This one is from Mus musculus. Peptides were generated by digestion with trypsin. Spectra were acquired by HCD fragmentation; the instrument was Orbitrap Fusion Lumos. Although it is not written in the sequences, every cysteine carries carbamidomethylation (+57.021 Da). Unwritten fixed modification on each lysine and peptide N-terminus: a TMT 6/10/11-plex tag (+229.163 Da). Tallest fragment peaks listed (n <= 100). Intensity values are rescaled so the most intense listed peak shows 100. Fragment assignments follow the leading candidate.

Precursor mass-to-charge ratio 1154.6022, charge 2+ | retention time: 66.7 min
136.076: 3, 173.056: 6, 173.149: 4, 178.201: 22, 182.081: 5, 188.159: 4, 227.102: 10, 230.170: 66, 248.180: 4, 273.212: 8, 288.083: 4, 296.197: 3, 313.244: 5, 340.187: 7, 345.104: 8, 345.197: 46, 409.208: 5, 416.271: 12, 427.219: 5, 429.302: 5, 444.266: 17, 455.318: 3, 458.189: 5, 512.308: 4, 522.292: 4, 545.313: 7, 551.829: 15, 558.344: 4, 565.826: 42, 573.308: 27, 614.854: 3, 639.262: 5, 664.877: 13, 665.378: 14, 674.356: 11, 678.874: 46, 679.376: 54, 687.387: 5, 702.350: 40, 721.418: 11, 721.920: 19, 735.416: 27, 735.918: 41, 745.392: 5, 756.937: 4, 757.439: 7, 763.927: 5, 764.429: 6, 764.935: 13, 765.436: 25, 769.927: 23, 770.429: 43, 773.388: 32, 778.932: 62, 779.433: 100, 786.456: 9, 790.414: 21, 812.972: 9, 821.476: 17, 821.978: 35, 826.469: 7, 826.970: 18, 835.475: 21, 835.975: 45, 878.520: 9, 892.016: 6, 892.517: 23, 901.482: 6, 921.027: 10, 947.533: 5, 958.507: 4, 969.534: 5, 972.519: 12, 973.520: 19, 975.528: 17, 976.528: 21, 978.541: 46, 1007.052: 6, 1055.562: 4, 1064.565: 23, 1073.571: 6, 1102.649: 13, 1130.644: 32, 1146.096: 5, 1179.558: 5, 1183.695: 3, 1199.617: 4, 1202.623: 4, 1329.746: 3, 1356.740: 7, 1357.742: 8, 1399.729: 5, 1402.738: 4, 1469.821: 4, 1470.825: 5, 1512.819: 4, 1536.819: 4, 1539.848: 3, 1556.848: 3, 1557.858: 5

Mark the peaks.
182.08 y1 +Y, 639.26 y6, 345.20 b1 +D, 444.27 b2 +V, 573.31 b3 +E, 702.35 b4 +E, 773.39 b5 +A, 1130.64 b6 +K, 1356.74 b8 +PE, 678.87 b8(2+), 1469.82 b9 +L, 735.42 b9(2+), 1556.85 b10 +S, 778.93 b10(2+), 835.48 b11(2+) +L, 892.02 b12(2+) +L, 769.93 b10-H2O(2+), 826.47 b11-H2O(2+), 969.53 b14-NH3(2+), 416.27 a2, 545.31 a3, 674.36 a4, 745.39 a5, 1102.65 a6, 1146.10 prec-NH3(2+), 288.08 internal DGD, 340.19 internal PEL, 345.10 internal GDGD, 427.22 internal PELS, 558.34 internal EAK, 687.39 internal EEAK, 136.08 immonium Y, 230.17 whole tag, 679.38 b8(2+) 13C, 735.92 b9(2+) 13C, 779.43 b10(2+) 13C, 1357.74 b8 13C, 1470.83 b9 13C, 1557.86 b10 13C

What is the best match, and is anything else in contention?
DVEEAKPELSLLGDGDY (99%)

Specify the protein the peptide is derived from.
Isoamyl acetate-hydrolyzing esterase 1 homolog (Iah1, Q9DB29), residues 233 to 249.

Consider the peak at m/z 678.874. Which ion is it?
m/z 678.874 = b8(2+); the first 8 residues (DVEEAKPE), charge 2+.